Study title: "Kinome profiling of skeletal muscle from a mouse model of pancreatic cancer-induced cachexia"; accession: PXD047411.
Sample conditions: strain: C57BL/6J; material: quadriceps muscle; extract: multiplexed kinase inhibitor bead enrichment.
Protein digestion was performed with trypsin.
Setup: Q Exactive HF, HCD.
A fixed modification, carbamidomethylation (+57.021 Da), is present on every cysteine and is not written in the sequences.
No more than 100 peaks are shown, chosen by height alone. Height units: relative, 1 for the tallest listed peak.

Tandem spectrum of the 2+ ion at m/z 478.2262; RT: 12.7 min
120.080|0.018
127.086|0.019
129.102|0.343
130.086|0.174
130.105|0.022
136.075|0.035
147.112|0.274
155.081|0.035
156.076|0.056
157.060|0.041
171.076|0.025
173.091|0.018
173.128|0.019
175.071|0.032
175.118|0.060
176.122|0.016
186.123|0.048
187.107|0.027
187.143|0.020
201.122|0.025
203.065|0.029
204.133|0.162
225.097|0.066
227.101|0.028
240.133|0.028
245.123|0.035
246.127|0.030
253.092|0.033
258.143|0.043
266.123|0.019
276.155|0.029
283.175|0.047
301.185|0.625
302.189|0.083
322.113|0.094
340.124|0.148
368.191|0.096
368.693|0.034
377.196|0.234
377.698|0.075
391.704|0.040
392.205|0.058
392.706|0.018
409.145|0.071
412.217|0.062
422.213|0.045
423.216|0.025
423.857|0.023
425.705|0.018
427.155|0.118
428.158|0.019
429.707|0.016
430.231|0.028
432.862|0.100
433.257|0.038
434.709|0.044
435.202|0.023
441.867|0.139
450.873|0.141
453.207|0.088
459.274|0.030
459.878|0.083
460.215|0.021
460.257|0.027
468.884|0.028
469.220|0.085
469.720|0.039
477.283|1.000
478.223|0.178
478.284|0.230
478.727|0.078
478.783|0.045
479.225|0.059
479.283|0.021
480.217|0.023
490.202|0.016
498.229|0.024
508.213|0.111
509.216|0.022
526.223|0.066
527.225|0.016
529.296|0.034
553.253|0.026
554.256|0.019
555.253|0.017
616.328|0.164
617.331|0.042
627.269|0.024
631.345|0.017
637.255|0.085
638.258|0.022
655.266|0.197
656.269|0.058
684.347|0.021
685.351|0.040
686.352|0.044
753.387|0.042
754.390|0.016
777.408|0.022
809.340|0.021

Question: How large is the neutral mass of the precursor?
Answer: Neutral mass = 2 × (m/z − 1.00728) = 954.438 Da.

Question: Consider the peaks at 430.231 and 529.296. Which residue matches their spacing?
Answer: gap=99.065; residue=valine (V); residue mass=99.068

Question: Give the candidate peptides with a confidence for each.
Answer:
1) SDHSVEPGK: 0.99

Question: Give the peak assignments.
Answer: int PG-CO at 127.086; y1-H2O+ at 129.102; y1-NH3+ at 130.086; y1-H2O+ 13C at 130.105; y1+ at 147.112; int PG at 155.081; a2+ at 175.071; y2-H2O+ at 186.123; y2-NH3+ at 187.107; b2+ at 203.065; y2+ at 204.133; int HS at 225.097; int EP at 227.101; int DH at 253.092; y3-H2O+ at 283.175; y3+ at 301.185; y3+ 13C at 302.189; b3-H2O+ at 322.113; b3+ at 340.124; y7-H2O++ at 368.191; y7-H2O++ 13C at 368.693; y7++ at 377.196; y7++ 13C at 377.698; b4-H2O+ at 409.145; y4-H2O+ at 412.217; y8-H2O++ at 425.705; b4+ at 427.155; b4+ 13C at 428.158; y4+ at 430.231; y8++ at 434.709; int HSVE at 453.207; precursor-H2O++ at 469.220; precursor-H2O++ 13C at 469.720; precursor++ at 478.223; precursor++ 13C at 478.727; precursor++ 13C2 at 479.225; a5+ at 498.229; b5-H2O+ at 508.213; b5-H2O+ 13C at 509.216; b5+ at 526.223; b5+ 13C at 527.225; y5+ at 529.296; y6+ at 616.328; y6+ 13C at 617.331; a6+ at 627.269; b6-H2O+ at 637.255; b6-H2O+ 13C at 638.258; b6+ at 655.266; b6+ 13C at 656.269; y7+ at 753.387; y7+ 13C at 754.390; b8+ at 809.340

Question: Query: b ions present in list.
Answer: b2, b3, b4, b5, b6 and b8.

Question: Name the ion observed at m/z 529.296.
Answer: For m/z 529.296, the assignment is y5+: the last 5 residues (VEPGK), charge 1+.

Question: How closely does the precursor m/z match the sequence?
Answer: Theoretical m/z = 478.2276, thus error = -3.0 ppm.